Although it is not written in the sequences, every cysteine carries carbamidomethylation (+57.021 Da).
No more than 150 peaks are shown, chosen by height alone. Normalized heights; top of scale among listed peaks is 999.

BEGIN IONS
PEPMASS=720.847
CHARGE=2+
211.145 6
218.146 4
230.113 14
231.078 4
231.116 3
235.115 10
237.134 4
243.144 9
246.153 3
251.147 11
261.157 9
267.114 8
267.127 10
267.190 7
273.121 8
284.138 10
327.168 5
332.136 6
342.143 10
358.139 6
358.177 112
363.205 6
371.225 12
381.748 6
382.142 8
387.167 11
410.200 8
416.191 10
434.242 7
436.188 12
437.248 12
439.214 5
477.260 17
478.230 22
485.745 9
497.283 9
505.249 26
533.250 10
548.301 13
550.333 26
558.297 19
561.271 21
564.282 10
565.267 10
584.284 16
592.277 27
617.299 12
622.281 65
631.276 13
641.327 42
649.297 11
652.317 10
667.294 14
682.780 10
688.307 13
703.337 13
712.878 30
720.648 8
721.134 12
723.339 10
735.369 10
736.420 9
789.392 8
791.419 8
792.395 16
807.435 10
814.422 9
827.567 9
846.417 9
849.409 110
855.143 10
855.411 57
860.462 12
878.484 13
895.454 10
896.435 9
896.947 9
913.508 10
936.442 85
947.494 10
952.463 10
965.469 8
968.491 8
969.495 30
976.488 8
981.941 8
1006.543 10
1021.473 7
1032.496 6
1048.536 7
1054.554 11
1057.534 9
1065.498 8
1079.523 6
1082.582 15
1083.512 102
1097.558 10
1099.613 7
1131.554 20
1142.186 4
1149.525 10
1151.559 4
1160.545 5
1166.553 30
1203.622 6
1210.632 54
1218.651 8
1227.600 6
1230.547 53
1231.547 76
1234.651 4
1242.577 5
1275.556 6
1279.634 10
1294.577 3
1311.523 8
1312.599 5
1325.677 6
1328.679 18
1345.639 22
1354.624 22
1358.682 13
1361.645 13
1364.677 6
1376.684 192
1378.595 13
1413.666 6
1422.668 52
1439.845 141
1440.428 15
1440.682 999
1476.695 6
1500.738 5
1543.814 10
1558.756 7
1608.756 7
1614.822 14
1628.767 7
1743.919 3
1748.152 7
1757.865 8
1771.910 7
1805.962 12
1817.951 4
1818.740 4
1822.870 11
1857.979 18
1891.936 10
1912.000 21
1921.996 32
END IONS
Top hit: PIM[Oxidation]FSGGIGSMEAK (99%)
Modifications: oxidation on M3
Chemical formula: C62H101N15O20S2
Monoisotopic mass: 1439.6789 Da
Matched intensity: 51%
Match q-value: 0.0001
From protein: Phosphoribosylformylglycinamidine synthase (Pfas, Q5SUR0)
Organism: Mus musculus
Neutral mass: 1439.679 Da
What each peak is: p 1440.682, b3 358.177, y9 849.409, y11 1083.512, y10 936.442, y12 iso1 1231.547, y6 622.281, y12 1230.547, y12-CH4SO 1166.553, b5 592.277, b4 505.249, y4 478.230, y8 792.395, b7-H2O 688.307, b6 649.297, y5 565.267, y13-CH4SO 1279.634, y7 735.369, y11-H2O 2+ 533.250, a5 564.282, y11-H2O 1065.498, M[Oxidation]FS internal 382.142, b2 211.145, y2 218.146, b13 1294.577

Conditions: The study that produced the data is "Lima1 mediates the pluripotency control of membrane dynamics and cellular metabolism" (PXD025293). Origin (species): Mus musculus. Sample details: treatment: proximity-dependent biotinylation of Lima1 interactors; extract: anti-biotin antibody enrichment of biotinylated peptides. Protease: trypsin. The measurements were made on timsTOF Pro. Fragment peaks have been charge-reduced to 1+ wherever their charge could be determined.